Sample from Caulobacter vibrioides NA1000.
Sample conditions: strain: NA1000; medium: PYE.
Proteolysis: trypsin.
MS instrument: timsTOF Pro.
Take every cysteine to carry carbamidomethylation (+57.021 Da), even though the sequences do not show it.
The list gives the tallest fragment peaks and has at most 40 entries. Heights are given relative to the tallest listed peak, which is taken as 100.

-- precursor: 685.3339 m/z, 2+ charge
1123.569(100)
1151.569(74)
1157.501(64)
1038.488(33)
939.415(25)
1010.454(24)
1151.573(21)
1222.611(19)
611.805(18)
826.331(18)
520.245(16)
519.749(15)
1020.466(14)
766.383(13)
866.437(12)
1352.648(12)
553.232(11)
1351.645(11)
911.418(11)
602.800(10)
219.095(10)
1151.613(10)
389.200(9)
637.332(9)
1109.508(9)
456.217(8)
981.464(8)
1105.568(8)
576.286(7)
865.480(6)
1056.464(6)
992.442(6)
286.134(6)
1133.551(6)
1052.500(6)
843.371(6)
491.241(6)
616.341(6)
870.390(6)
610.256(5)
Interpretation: VITDAHQTDGLAE 99%
Modified residues: none; Chemical formula: C57H92N16O23; Monoisotopic mass: 1368.6521 Da; Intensity explained: 64%; Bond coverage: 9 of 12; From protein: Methylenetetrahydrofolate--tRNA-(uracil-5-)-methyltransferase TrmFO (trmFO, Q9A566); Protein's organism: Caulobacter vibrioides; Measured neutral mass: 1368.653 Da; Specificity: one end was not made by the enzyme; Order not shown by the fragments: V1-I2, D4-A5, Q7-T8
Ions assigned:
m/z 219.10: y2
m/z 389.20: y4
m/z 870.39: y8
m/z 1056.46: y10
m/z 1157.50: y11
m/z 637.33: b6
m/z 866.44: b8
m/z 981.46: b9
m/z 491.24: b9(2+)
m/z 1038.49: b10
m/z 519.75: b10(2+)
m/z 1151.57: b11
m/z 576.29: b11(2+)
m/z 1222.61: b12
m/z 611.81: b12(2+)
m/z 1020.47: b10-18
m/z 1133.55: b11-18
m/z 602.80: b12-18(2+)
m/z 1123.57: a11